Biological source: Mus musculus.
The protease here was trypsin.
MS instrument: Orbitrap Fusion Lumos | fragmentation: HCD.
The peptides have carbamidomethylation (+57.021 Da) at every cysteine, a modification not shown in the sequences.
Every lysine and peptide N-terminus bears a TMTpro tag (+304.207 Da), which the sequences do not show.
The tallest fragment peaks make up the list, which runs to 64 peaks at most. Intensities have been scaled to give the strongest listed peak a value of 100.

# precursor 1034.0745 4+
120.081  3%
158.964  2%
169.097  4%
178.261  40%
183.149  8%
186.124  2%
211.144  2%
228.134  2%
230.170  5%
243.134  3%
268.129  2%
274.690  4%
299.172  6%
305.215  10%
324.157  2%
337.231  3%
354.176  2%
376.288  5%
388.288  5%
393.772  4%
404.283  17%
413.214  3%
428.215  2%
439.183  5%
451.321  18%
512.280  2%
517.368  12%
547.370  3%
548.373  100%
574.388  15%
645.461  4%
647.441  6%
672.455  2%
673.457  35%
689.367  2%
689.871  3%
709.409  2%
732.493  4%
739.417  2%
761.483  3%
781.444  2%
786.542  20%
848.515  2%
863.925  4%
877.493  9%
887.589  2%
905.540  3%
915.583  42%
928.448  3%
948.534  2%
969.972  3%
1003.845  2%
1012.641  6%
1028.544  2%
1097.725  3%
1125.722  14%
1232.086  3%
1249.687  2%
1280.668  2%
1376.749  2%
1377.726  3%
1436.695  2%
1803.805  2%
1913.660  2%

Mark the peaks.
451.32 (y1 +K), 548.37 (y2 +P), 274.69 (y2^2), 647.44 (y3 +V), 761.48 (y4 +N), 848.52 (y5 +S), 905.54 (y6 +G), 404.28 (b1 +V), 517.37 (b2 +I), 574.39 (b3 +G), 673.46 (b4 +V), 786.54 (b5 +L), 915.58 (b6 +E), 1012.64 (b7 +P), 1125.72 (b8 +L), 376.29 (a1), 645.46 (a4), 887.59 (a6), 1097.73 (a8), 183.15 (internal-PL-28), 211.14 (internal-PL), 243.13 (internal-LE), 324.16 (internal-PPE), 439.18 (internal-PPED), 120.08 (imm F), 305.22 (cleaved tag)

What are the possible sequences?
  VIGVLEPLPPEDYTKLEFSDETFGSNVPK (very high, 99%)

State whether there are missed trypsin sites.
The peptide has 1, after K15.

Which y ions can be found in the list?
y1, y2, y3, y4, y5 and y6.